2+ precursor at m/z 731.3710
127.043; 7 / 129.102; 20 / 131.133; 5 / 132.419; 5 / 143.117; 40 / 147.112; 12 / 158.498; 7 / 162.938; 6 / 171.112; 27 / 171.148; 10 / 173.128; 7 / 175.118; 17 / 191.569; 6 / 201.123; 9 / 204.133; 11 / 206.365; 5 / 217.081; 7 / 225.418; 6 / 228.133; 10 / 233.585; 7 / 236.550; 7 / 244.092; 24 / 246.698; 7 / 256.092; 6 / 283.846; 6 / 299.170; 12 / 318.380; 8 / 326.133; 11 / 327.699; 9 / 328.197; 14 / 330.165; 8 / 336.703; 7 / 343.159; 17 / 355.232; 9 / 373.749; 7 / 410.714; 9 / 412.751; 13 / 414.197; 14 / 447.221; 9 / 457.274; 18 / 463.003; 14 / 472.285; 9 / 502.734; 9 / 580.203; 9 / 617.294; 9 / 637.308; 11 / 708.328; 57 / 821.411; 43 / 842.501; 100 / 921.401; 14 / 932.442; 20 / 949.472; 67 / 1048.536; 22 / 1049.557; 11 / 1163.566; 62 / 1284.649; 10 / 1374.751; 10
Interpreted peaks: 129.102 (y1-H2O), 143.117 (a2), 147.112 (y1), 171.112 (b2), 201.123 (y2-NH3), 228.133 (int VQ), 244.092 (int QD), 299.170 (b3), 343.159 (int QDV), 414.197 (b4), 637.308 (y11-H2O^2), 708.328 (y6), 821.411 (y7), 932.442 (y8-NH3), 949.472 (y8), 1048.536 (y9), 1163.566 (y10)
Likeliest peptide: GLQDVQINDNFAK 99%
Share of listed intensity explained: 51%
Bonds covered: 7 of 12
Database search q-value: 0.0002

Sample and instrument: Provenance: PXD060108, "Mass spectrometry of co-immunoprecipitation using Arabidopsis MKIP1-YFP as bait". The specimen is from Arabidopsis thaliana. Sample conditions: strain: Col-0; extract: anti-YFP co-immunoprecipitate. Digest: trypsin. Measured on Q Exactive. Fragments with a clear isotope pattern were recalculated as singly charged ions.